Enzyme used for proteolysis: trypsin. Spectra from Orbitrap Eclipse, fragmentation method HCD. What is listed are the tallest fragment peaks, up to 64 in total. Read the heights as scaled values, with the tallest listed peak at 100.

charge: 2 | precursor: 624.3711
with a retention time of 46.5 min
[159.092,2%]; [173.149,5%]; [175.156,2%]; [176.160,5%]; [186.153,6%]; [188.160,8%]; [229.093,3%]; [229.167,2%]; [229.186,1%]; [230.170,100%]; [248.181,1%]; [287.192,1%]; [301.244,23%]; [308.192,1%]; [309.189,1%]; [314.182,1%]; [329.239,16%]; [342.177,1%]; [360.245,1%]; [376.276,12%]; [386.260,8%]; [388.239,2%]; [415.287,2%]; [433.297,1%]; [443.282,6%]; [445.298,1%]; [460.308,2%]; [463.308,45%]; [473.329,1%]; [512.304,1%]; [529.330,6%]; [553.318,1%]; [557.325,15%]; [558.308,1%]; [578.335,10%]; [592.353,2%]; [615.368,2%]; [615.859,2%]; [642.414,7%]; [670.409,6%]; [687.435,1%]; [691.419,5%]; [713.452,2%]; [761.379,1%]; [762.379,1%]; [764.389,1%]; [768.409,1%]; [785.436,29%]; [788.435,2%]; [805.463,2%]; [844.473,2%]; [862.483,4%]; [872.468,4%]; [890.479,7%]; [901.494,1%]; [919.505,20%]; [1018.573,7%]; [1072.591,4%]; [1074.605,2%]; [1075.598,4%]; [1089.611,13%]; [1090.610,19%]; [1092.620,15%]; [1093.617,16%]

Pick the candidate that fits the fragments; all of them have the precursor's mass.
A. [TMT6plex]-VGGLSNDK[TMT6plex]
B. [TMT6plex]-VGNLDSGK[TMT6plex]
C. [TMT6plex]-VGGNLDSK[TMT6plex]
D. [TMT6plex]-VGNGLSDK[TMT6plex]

The answer is C, [TMT6plex]-VGGNLDSK[TMT6plex]. b and y ions with a match: 8 for A, 7 for B, 14 for C and 10 for D.

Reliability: very strong, 99%
Fragment annotation: [(229.093, "internal-GGN"), (230.170, "cleaved tag"), (301.244, "a1"), (329.239, "b1"), (342.177, "internal-GGNL"), (376.276, "y1"), (386.260, "b2"), (415.287, "a3"), (443.282, "b3"), (445.298, "y2-18"), (463.308, "y2"), (529.330, "a4"), (557.325, "b4"), (578.335, "y3"), (615.368, "precursor-18^2"), (615.859, "precursor-17^2"), (642.414, "a5"), (670.409, "b5"), (691.419, "y4"), (768.409, "b6-17"), (785.436, "b6"), (788.435, "y5-17"), (805.463, "y5"), (844.473, "y6-18"), (862.483, "y6"), (872.468, "b7"), (901.494, "y7-18"), (919.505, "y7")]